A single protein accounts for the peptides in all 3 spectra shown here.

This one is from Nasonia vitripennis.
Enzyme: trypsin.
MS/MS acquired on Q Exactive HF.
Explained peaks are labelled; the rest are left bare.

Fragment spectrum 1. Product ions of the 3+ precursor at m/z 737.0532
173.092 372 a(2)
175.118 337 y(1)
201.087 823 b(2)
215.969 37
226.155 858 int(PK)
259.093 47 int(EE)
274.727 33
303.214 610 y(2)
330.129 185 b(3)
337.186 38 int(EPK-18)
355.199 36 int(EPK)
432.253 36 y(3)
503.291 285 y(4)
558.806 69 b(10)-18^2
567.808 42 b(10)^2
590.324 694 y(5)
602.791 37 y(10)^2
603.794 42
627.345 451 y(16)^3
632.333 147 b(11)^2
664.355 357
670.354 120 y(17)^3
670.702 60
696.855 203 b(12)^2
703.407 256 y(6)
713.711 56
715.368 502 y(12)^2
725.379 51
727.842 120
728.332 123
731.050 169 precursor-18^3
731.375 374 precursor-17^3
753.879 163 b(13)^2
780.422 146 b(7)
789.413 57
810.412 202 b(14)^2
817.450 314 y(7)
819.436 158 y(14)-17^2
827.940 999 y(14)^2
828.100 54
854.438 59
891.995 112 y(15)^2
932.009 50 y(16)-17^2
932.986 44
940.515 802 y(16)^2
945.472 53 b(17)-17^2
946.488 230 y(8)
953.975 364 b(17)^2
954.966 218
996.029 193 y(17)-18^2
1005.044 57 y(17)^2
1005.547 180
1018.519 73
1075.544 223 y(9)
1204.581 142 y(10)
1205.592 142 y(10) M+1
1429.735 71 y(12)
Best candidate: AEEPKPKPKEEENLSAEKR (secure, 99%)

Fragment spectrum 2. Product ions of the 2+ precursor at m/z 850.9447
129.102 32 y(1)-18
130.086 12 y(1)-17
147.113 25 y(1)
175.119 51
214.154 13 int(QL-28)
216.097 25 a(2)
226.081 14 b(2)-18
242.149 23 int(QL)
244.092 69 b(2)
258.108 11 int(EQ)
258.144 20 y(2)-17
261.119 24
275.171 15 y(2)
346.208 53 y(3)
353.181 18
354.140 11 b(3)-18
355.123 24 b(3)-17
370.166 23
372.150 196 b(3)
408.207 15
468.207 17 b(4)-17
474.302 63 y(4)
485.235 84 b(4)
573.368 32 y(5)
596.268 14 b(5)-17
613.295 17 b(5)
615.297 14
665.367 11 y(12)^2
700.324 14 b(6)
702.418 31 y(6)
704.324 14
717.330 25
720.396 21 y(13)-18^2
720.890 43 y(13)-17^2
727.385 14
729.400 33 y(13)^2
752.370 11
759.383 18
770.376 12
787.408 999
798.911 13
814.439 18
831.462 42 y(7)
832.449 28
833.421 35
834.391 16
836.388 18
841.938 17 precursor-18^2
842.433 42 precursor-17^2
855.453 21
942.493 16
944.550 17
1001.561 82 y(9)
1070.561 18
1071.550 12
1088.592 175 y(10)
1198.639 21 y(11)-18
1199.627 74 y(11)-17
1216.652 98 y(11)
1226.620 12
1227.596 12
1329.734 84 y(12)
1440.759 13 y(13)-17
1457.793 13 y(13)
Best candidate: NEQLQSGLEEVKAQK (secure, 99%)

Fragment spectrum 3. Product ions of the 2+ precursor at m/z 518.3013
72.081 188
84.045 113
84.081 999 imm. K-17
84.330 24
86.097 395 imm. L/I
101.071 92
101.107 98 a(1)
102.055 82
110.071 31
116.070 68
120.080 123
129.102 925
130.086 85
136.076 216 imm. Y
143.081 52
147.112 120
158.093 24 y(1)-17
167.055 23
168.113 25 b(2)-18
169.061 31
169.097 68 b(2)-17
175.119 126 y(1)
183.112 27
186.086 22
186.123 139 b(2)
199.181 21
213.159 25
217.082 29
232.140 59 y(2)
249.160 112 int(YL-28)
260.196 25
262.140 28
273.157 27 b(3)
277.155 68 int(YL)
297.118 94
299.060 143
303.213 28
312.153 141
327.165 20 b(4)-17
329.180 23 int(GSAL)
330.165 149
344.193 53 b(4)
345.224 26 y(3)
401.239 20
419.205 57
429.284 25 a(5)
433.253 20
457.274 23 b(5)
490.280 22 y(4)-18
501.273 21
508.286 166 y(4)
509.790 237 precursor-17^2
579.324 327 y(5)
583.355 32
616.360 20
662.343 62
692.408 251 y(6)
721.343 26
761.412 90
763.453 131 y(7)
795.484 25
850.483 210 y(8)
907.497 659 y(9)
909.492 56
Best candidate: KGSALAYLGR (secure, 99%)

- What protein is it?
  Stress-induced-phosphoprotein 1 (100119701, A0A7M7G5E0).

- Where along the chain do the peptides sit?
  KGSALAYLGR (78-87), NEQLQSGLEEVKAQK (105-119), AEEPKPKPKEEENLSAEKR (214-232).

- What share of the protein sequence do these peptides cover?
  8% (44 of 549 residues).